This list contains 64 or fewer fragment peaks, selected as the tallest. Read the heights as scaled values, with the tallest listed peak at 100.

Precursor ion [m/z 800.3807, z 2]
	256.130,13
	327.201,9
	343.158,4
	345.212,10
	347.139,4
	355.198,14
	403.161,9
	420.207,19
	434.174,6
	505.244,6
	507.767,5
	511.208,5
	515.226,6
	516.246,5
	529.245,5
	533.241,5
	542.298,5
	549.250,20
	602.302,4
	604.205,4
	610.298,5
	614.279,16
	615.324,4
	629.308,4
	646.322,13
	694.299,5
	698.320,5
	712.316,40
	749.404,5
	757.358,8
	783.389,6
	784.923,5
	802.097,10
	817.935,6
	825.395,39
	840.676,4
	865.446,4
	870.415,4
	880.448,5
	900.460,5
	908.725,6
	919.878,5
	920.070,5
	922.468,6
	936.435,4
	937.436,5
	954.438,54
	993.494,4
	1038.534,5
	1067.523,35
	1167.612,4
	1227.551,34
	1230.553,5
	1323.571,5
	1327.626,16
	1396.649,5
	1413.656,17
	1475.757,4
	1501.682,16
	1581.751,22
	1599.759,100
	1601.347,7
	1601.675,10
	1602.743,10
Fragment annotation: y4 420.207 | y5 +E 549.250 | y6 +Y 712.316 | y7 +L 825.395 | y8 +E 954.438 | y9 +L 1067.523 | y10 +C[+57.0215] 1227.551 | y10^2 614.279 | y12 +SV 1413.656 | b5 533.241 | b6 +L 646.322 | y6-H2O 694.299 | y8-H2O 936.435 | y12-H2O^2 698.320 | b3-H2O 256.130 | b4-H2O 355.198 | b5-H2O 515.226 | b7-H2O 757.358 | a5 505.244 | precursor 1599.759 | internal-SVC[+57.0215] 347.139 | internal-C[+57.0215]LE 403.161 | internal-C[+57.0215]LEL 516.246
Hits:
1. VSSVC[+57.0215]LELYESEGK, 99%
Chemical formula: C68H110N16O26S; Monoisotopic mass: 1598.7498 Da; Share of listed intensity explained: 64%; Bond coverage: 8 of 13; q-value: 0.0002; From protein: Heat shock 70 kDa protein 14 (Hspa14, Q99M31); Taxon: Mus musculus; Observed mass: 1598.747 Da

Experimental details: organism=Mus musculus. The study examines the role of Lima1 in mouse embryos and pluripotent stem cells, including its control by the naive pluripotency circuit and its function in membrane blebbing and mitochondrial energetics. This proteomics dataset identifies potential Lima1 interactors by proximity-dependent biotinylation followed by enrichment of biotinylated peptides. The sample: treatment: proximity-dependent biotinylation of Lima1 interactors; extract: anti-biotin antibody enrichment of biotinylated peptides. Digestion enzyme: trypsin. The data come from timsTOF Pro. Where isotope peaks gave a fragment's charge, it was converted to its singly charged m/z.